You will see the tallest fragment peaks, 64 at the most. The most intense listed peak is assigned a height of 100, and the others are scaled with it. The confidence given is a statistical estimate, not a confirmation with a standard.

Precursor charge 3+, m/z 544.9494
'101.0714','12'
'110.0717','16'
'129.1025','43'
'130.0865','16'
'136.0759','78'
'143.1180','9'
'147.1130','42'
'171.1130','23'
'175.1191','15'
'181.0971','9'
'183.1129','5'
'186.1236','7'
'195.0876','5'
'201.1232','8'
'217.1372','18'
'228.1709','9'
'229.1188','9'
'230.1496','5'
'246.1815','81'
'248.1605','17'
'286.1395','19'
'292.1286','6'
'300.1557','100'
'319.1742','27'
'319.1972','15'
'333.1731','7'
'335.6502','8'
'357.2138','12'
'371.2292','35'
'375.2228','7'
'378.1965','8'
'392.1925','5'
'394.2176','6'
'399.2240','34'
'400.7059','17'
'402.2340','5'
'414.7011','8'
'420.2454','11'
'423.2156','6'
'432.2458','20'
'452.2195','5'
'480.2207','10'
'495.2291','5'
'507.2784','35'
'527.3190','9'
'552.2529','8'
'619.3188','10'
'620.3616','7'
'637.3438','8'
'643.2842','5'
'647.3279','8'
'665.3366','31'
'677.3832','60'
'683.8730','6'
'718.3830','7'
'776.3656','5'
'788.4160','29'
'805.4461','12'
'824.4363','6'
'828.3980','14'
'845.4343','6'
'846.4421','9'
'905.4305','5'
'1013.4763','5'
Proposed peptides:
- GKGHDGLYQGLSTATK (99%)
Modifications: none
Elemental formula: C70H113N21O24
Calculated monoisotopic mass: 1631.8267 Da
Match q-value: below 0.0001
Taxon: Homo sapiens
Observed mass: 1631.826 Da
Order not shown by the fragments: G3-D5
Interpreted peaks: 101.07 imm. Q, 110.07 imm. H, 129.10 y1-18, 130.09 y1-17, 136.08 imm. Y, 143.12 int. GL-28, 147.11 y1, 171.11 int. GL, 183.11 int. LS-18, 186.12 b2, 195.09 int. GH, 201.12 int. LS, 230.15 y2-18, 248.16 y2, 286.14 int. DGL, 292.13 int. YQ, 319.20 y3, 333.17 b7(2+), 394.22 y8-18(2+), 402.23 y4-18, 414.70 b8(2+), 420.25 y4, 495.23 b5, 507.28 y5, 552.25 b6, 620.36 y6, 637.34 a7, 647.33 b7-18, 665.34 b7, 677.38 y7, 788.42 y15(2+), 805.45 y8, 828.40 b8, 1013.48 b10

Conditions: The sample: material: SDS-PAGE gel band of immunoprecipitate; treatment: immunoprecipitation with monoclonal antibody; extract: antibody pull-down, in-gel digest. enzyme=trypsin. Acquired with HCD fragmentation.